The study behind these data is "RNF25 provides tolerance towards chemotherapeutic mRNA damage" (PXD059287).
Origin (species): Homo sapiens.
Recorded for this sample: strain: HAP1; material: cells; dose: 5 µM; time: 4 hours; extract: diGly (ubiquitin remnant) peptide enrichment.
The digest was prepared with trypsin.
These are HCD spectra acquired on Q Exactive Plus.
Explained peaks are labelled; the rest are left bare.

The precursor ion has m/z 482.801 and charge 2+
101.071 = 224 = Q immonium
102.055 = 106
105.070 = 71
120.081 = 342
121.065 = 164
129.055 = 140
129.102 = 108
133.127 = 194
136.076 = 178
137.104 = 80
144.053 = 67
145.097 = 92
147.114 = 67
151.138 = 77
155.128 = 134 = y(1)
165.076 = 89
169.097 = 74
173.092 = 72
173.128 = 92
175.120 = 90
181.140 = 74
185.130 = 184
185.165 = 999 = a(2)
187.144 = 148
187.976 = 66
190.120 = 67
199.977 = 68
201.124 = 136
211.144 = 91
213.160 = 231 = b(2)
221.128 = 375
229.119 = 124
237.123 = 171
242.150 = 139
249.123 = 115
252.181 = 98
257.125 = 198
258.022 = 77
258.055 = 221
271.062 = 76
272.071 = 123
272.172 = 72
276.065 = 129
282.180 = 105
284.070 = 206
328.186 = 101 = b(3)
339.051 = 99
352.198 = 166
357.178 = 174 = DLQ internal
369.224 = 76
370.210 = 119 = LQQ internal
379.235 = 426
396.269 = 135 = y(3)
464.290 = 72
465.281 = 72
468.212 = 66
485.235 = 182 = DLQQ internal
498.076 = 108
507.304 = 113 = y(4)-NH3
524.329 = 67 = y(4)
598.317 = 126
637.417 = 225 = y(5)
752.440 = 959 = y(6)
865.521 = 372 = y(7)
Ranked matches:
* VLDLQQIK[+8.0142]	99%
Chemical formula: C37[13C]6H77N9[15N]2O13
Share of listed intensity explained: 39%
Backbone bonds with an ion: 6 of 7
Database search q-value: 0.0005
Protein: 26S proteasome non-ATPase regulatory subunit 13 (PSMD13, Q9UNM6)
Organism: Homo sapiens